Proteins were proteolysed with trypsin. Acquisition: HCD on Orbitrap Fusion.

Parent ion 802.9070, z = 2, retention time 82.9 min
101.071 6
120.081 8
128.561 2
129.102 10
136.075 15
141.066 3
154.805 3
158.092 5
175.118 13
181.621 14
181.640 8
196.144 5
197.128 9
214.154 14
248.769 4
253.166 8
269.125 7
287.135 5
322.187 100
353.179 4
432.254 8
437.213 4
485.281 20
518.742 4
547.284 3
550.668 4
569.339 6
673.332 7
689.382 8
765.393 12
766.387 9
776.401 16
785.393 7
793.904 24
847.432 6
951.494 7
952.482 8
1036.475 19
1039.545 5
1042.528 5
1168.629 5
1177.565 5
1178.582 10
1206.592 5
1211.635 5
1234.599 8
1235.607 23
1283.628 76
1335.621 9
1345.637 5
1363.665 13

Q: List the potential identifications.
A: LREGLPLMEEDFR (near certain)

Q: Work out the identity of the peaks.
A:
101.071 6 unknown
120.081 8 immonium F
128.561 2 unknown
129.102 10 unknown
136.075 15 unknown
141.066 3 unknown
154.805 3 unknown
158.092 5 y(1)-NH3
175.118 13 y(1)
181.621 14 unknown
181.640 8 unknown
196.144 5 unknown
197.128 9 unknown
214.154 14 unknown
248.769 4 unknown
253.166 8 b(2)-NH3
269.125 7 unknown
287.135 5 unknown
322.187 100 y(2)
353.179 4 unknown
432.254 8 unknown
437.213 4 y(3)
485.281 20 unknown
518.742 4 y(8)++
547.284 3 unknown
550.668 4 unknown
569.339 6 b(5)
673.332 7 unknown
689.382 8 unknown
765.393 12 unknown
766.387 9 unknown
776.401 16 unknown
785.393 7 unknown
793.904 24 precursor-H2O++
847.432 6 unknown
951.494 7 unknown
952.482 8 unknown
1036.475 19 y(8)
1039.545 5 unknown
1042.528 5 unknown
1168.629 5 unknown
1177.565 5 unknown
1178.582 10 unknown
1206.592 5 unknown
1211.635 5 unknown
1234.599 8 unknown
1235.607 23 unknown
1283.628 76 b(11)
1335.621 9 y(11)
1345.637 5 unknown
1363.665 13 unknown

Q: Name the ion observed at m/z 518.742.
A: At m/z 518.742 the ion is y(8)++, which denotes the last 8 residues (PLMEEDFR), charge 2+.

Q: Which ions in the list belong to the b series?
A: b5 and b11.